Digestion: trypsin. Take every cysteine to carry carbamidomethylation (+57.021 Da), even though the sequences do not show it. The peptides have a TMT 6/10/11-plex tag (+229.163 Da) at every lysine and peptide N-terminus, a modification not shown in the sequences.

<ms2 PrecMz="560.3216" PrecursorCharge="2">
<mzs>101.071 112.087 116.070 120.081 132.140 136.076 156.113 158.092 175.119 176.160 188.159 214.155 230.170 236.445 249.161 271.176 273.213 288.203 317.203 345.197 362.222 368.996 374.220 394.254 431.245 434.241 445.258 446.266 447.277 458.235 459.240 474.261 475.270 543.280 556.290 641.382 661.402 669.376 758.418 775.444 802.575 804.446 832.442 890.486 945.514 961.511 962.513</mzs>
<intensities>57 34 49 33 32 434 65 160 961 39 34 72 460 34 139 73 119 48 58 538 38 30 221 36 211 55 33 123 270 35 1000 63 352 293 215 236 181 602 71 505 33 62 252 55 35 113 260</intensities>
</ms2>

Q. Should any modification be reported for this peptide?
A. No, none to report.

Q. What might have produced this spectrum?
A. DNPLYIR - near certain, 99%

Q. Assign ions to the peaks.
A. [(112.087, "imm(R-NH3)"), (136.076, "imm(Y)"), (158.092, "y1-NH3"), (175.119, "y1"), (230.170, "intact tag"), (271.176, "y2-NH3"), (288.203, "y2"), (317.203, "a1"), (345.197, "b1"), (431.245, "a2"), (434.241, "y3-NH3"), (459.240, "b2"), (556.290, "b3"), (641.382, "a4"), (661.402, "y5"), (669.376, "b4"), (758.418, "y6-NH3"), (775.444, "y6"), (804.446, "a5"), (832.442, "b5"), (945.514, "b6")]

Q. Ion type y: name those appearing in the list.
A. y1, y2, y5 and y6.

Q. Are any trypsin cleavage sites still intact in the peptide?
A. No.